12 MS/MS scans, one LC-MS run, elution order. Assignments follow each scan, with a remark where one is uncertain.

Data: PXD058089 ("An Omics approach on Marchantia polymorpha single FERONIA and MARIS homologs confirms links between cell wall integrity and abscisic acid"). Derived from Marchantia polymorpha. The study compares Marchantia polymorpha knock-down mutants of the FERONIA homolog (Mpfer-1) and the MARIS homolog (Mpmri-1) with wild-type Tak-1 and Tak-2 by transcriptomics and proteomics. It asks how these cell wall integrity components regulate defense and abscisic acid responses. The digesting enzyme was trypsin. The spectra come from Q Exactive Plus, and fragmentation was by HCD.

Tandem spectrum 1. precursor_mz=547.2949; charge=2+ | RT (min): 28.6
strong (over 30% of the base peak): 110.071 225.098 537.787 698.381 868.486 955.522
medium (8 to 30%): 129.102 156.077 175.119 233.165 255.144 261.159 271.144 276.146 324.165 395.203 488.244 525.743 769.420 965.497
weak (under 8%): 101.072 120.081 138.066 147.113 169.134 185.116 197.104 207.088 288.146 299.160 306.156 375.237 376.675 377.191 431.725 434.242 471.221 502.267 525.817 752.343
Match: HSVAPIPSER with an M+1 precursor
Estimated confidence: 99%
Other contenders: none found
Mods: none | Chemical formula: C47H77N15O15 | Calculated mass: 1091.5724 Da | Cleavages seen: 6 of 9
Peaks accounted for:
110.071 H immonium
175.119 y1
197.104 a2
207.088 b2-H2O
225.098 b2
306.156 b3-H2O
324.165 b3
377.191 b4-H2O
395.203 b4
471.221 y4-NH3
488.244 y4
537.787 parent-H2O^2+
698.381 y6
769.420 y7
868.486 y8
955.522 y9

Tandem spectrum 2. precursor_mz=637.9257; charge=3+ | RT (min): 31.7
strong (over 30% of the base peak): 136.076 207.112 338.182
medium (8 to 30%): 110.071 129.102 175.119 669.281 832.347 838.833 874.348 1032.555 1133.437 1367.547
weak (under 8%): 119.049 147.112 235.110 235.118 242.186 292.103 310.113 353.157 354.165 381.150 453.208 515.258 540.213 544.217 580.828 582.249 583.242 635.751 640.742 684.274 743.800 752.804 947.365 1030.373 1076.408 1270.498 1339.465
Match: YAGDHPHGEDYSEDYR with an M+1 precursor
Estimated confidence: 99%
Other contenders: none found
Mods: none | Chemical formula: C82H107N23O31 | Calculated mass: 1909.7503 Da | Cleavages seen: 14 of 15
Peaks accounted for:
110.071 H immonium
136.076 Y immonium
175.119 y1
207.112 a2
235.110 b2
235.118 internal HP
310.113 internal GDH
338.182 y2
381.150 internal AGDH
453.208 y3
540.213 b10^2+
544.217 b5
582.249 y4
635.751 y10^2+
669.281 y5
684.274 y11^2+
743.800 y12-H2O^2+
752.804 y12^2+
832.347 y6
838.833 y14^2+
874.348 y15^2+
947.365 y7
1076.408 y8
1133.437 y9
1270.498 y10
1367.547 y11

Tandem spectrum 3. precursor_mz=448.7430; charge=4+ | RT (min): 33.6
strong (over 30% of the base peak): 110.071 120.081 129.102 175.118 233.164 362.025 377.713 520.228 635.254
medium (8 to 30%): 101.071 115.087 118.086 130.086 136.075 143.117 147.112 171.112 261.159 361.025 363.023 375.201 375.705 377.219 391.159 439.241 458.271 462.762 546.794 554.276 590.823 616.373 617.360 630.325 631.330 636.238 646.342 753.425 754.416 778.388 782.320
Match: VASPQQAQEVHAEIRK with an M+1 precursor
Estimated confidence: 90%
Other contenders: none found
Mods: none | Chemical formula: C76H127N25O25 | Calculated mass: 1789.9435 Da | Cleavages seen: 5 of 15
Peaks accounted for:
101.071 Q immonium
110.071 H immonium
129.102 y1-H2O
130.086 y1-NH3
143.117 a2
147.112 y1
171.112 b2
377.219 y6^2+
546.794 y9-NH3^2+
590.823 y10^2+
616.373 y5
646.342 y11-NH3^2+
753.425 y6

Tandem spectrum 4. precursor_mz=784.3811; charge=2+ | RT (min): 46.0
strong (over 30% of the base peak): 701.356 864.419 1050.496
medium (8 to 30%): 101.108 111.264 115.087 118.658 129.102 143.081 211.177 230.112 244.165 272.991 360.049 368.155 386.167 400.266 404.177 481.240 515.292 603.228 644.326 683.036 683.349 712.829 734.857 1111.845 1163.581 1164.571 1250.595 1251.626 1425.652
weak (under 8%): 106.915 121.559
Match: AASSSIWYGEDRPK with an M+1 precursor
Estimated confidence: 99%
Other contenders: none found
Mods: none | Chemical formula: C69H103N19O23 | Calculated mass: 1565.7474 Da | Cleavages seen: 9 of 13
Peaks accounted for:
101.108 K immonium
115.087 a2
129.102 y1-H2O
143.081 b2
230.112 b3
244.165 y2
386.167 b5-H2O
400.266 y3
404.177 b5
515.292 y4
683.349 y6-H2O
701.356 y6
864.419 y7
1050.496 y8
1163.581 y9

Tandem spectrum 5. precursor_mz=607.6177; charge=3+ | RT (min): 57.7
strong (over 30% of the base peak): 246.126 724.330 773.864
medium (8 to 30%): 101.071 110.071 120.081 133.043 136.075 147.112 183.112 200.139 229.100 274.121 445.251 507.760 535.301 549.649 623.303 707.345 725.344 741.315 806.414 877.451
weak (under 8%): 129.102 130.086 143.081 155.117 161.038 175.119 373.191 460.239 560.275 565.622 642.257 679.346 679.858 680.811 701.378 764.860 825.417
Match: C[+57.0215]IVSDSSGHAVFDGNVR with an M+1 precursor
Estimated confidence: 99%
Other contenders: none found
Mods: carbamidomethylation on C1 | Chemical formula: C75H118N24O27S | Calculated mass: 1818.8319 Da | Cleavages seen: 11 of 16
Peaks accounted for:
110.071 H immonium
120.081 F immonium
133.043 a1
175.119 y1
246.126 a2
274.121 b2
373.191 b3
445.251 y4
507.760 y9^2+
560.275 y5
623.303 y12^2+
680.811 y13^2+
707.345 y6
724.330 y14^2+
764.860 y15-H2O^2+
773.864 y15^2+
806.414 y7
877.451 y8

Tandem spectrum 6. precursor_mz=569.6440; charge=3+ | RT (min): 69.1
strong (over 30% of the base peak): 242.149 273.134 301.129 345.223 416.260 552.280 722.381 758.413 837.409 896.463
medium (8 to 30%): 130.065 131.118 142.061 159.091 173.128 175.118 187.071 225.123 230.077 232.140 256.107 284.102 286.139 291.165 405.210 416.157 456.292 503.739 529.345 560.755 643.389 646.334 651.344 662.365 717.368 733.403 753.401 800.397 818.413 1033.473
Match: EGVIQHATIN[+0.9840]NLAIGR
Estimated confidence: 95%
Other contenders: none found
Mods: deamidation on N10 | Chemical formula: C73H123N23O24 | Calculated mass: 1705.9111 Da | Cleavages seen: 9 of 15
Peaks accounted for:
175.118 y1
187.071 b2
232.140 y2
242.149 internal AIG
286.139 b3
345.223 y3
416.260 y4
529.345 y5
643.389 y6
646.334 b12^2+
717.368 b7-H2O
758.413 y7
818.413 b8-H2O

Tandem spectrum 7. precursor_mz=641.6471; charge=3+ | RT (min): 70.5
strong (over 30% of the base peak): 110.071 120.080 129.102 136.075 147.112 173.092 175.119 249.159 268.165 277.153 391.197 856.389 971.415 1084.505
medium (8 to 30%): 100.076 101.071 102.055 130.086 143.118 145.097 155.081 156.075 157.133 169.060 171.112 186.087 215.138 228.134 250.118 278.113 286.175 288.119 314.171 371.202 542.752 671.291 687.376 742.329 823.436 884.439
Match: ATLYLNYLN[+0.9840]GGGNEAHSK
Estimated confidence: 90%
Other contenders: none found
Mods: deamidation on N9 | Chemical formula: C84H127N23O29 | Calculated mass: 1921.9170 Da | Cleavages seen: 7 of 17
Peaks accounted for:
102.055 E immonium
110.071 H immonium
129.102 y1-H2O
130.086 y1-NH3
136.075 Y immonium
145.097 a2
147.112 y1
155.081 b2-H2O
173.092 b2
215.138 internal TL
228.134 internal LN
249.159 internal LY-CO
250.118 internal NY-CO
268.165 b3-H2O
277.153 internal LY
278.113 internal NY
286.175 b3
371.202 y3
391.197 internal YLN
542.752 y11^2+
856.389 y9
971.415 y10
1084.505 y11

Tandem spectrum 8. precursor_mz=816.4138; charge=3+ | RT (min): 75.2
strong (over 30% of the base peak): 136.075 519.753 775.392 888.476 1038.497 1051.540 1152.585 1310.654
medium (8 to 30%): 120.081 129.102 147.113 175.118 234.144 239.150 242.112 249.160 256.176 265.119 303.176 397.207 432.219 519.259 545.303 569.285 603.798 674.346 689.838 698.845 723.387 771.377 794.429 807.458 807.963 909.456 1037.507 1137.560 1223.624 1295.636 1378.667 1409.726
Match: VRPQGGQAN[+0.9840]EVSATYITELEQR
Estimated confidence: 90%
Other contenders: none found
Mods: deamidation on N9 | Chemical formula: C103H167N31O38 | Calculated mass: 2446.2088 Da | Cleavages seen: 16 of 21
Peaks accounted for:
120.081 b2-NH3^2+
136.075 Y immonium
175.118 y1
239.150 b2-NH3
256.176 b2
265.119 internal TY
303.176 y2
432.219 y3
519.753 b10^2+
545.303 y4
569.285 b11^2+
603.798 b12-H2O^2+
674.346 y5
689.838 b14-H2O^2+
698.845 b14^2+
723.387 b7
775.392 y6
794.429 b8
888.476 y7
909.456 b9
1038.497 b10
1051.540 y8
1137.560 b11
1152.585 y9
1223.624 y10
1295.636 b13
1310.654 y11
1378.667 b14-H2O
1409.726 y12

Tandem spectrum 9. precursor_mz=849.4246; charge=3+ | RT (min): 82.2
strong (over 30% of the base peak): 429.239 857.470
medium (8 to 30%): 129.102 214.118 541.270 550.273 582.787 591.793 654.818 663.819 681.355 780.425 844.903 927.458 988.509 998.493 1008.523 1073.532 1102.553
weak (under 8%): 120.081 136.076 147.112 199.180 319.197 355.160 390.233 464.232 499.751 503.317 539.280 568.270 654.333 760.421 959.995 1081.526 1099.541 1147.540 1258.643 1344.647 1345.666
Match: SEITHIVM[+15.9949]ATTSGVNMPGAELATAK with an M+1 precursor
Estimated confidence: 99%
Other contenders: none found
Mods: oxidation on M8 | Chemical formula: C107H181N29O38S2 | Calculated mass: 2544.2564 Da | Cleavages seen: 17 of 24
Peaks accounted for:
129.102 y1-H2O
147.112 y1
214.118 internal VN
319.197 y3
355.160 internal PGAE
390.233 y4
429.239 y9^2+
464.232 b8^2+
499.751 b9^2+
503.317 y5
539.280 internal PGAELA
541.270 b10-H2O^2+
550.273 b10^2+
568.270 b5
591.793 b11-H2O^2+
663.819 b13-H2O^2+
681.355 b6
760.421 y8
780.425 b7
844.903 b16^2+
857.470 y9
927.458 b8
988.509 y10
998.493 b9
1081.526 b10-H2O
1099.541 b10
1102.553 y11
1258.643 y13
1344.647 b13
1345.666 y14

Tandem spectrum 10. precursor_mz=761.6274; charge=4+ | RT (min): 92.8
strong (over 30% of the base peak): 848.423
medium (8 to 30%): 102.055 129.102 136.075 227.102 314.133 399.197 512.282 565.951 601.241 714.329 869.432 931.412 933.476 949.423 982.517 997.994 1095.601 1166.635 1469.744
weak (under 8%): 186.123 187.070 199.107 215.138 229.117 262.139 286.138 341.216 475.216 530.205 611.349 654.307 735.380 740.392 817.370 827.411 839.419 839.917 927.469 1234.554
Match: ELKEDGYNVEGLPESSEALIEEVIHDK with an M+1 precursor
Estimated confidence: 99%
Other contenders: none found
Mods: none | Chemical formula: C132H208N32O50 | Calculated mass: 3041.4717 Da | Cleavages seen: 15 of 26
Peaks accounted for:
102.055 a1
129.102 y1-H2O
136.075 Y immonium
187.070 internal EG
199.107 internal PE-CO
215.138 a2
227.102 internal PE
229.117 internal VE
262.139 y2
286.138 internal VEG
314.133 internal PES
399.197 y3
475.216 b8^2+
512.282 y4
530.205 internal PESSE
565.951 y15^3+
601.241 internal PESSEA
611.349 y5
654.307 b6-H2O
714.329 b13-NH3^2+
735.380 y13^2+
740.392 y6
817.370 b7-H2O
839.419 y15-H2O^2+
839.917 y15-NH3^2+
848.423 y15^2+
869.432 y7
931.412 b8-H2O
933.476 y17^2+
949.423 b8
982.517 y8
997.994 y18^2+
1095.601 y9
1166.635 y10
1234.554 b11
1469.744 y13

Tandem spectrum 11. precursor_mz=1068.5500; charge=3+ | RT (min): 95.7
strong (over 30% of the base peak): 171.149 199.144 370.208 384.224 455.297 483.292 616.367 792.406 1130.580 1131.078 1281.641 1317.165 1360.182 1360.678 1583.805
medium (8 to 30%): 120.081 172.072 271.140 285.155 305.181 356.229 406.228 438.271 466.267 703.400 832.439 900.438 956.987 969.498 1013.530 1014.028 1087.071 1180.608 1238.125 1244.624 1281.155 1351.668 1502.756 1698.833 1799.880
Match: VVGNISASDVSFLLTDPEIFQHESPLTTGK with an M+2 precursor
Estimated confidence: 99%
Other contenders: none found
Mods: none | Chemical formula: C143H225N35O48 | Calculated mass: 3200.6241 Da | Cleavages seen: 18 of 29
Peaks accounted for:
120.081 F immonium
171.149 a2
172.072 internal GN
199.144 b2
271.140 internal VGN
285.155 internal GNI
305.181 y3
370.208 b4
384.224 internal VGNI
406.228 y4
455.297 a5
466.267 b5-NH3
483.292 b5
616.367 y6
703.400 y7
792.406 y14^2+
832.439 y8
900.438 y16^2+
956.987 y17^2+
969.498 y9
1013.530 y18^2+
1014.028 y18^2+ M+1
1087.071 y19^2+
1130.580 y20^2+
1131.078 y20^2+ M+1
1244.624 y11
1281.155 y23^2+
1351.668 y25-NH3^2+
1360.182 y25^2+
1360.678 y25^2+ M+1
1583.805 y14
1698.833 y15
1799.880 y16

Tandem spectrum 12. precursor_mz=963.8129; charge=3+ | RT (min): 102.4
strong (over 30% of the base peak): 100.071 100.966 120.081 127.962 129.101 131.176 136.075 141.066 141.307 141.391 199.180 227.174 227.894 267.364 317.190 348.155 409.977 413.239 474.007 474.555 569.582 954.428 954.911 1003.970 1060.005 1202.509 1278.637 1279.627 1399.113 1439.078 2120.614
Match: IILDAVEQVGGMFLVTADHGNAEDM[+15.9949]VK with an M+1 precursor
Estimated confidence: 50%
Other contenders: IILDAVEQVGGMFLVTADH[+15.9949]GNAEDMVK with an M+1 precursor, 5%; none of these, 45%
Peaks accounted for (top candidate):
120.081 F immonium
129.101 y1-H2O
199.180 a2
227.174 b2
413.239 internal ILDA
954.428 y18^2+
1003.970 y19^2+
1202.509 y11